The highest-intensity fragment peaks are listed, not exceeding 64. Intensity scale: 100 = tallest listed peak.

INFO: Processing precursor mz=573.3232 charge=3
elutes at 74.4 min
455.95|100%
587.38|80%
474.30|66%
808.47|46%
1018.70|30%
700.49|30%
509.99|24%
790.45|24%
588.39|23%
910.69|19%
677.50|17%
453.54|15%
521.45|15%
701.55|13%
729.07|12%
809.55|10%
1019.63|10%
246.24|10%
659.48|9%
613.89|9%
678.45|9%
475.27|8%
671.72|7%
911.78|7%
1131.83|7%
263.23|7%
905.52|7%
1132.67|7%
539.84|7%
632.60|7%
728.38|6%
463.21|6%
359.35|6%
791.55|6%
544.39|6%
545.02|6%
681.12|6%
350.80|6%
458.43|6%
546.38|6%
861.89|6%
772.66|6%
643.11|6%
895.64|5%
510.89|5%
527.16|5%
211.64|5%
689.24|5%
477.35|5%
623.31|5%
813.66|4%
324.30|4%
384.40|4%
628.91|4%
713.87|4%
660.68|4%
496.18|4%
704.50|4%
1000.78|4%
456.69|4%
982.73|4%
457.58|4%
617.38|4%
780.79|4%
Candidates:
  YVAETLMPLILDLAR - 0.99
Modified residues: none
Elemental formula: C79H132N18O22S
Calculated monoisotopic mass: 1716.9484 Da
Precursor error: -0.4 ppm
Matched intensity: 79%
Bonds covered: 11 of 14
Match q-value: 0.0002
Measured neutral mass: 1716.948 Da
Order taken from the database: Y1-V2, A3-E4, T5-L6
What each peak is:
455.95,y8++
587.38,y5
474.30,y4
808.47,b7
1018.70,b9
700.49,y6
509.99,b9++
790.45,b7-H2O
588.39,y5 iso1
910.69,y8
677.50,b6
453.54,b8++
521.45,y9++
701.55,y6 iso1
809.55,b7 iso1
1019.63,b9 iso1
246.24,y2
659.48,b6-H2O
613.89,b11-H2O++
678.45,b6 iso1
475.27,y4 iso1
911.78,y8 iso1
1131.83,b10
263.23,b2
905.52,b8
463.21,b4
359.35,y3
791.55,b7-H2O iso1
350.80,y6++
546.38,b5-H2O
772.66,b14++
813.66,y7
660.68,b6-H2O iso1

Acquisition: The proteins had been digested by trypsin. MS2 resolution: low (0.5 m/z tolerance).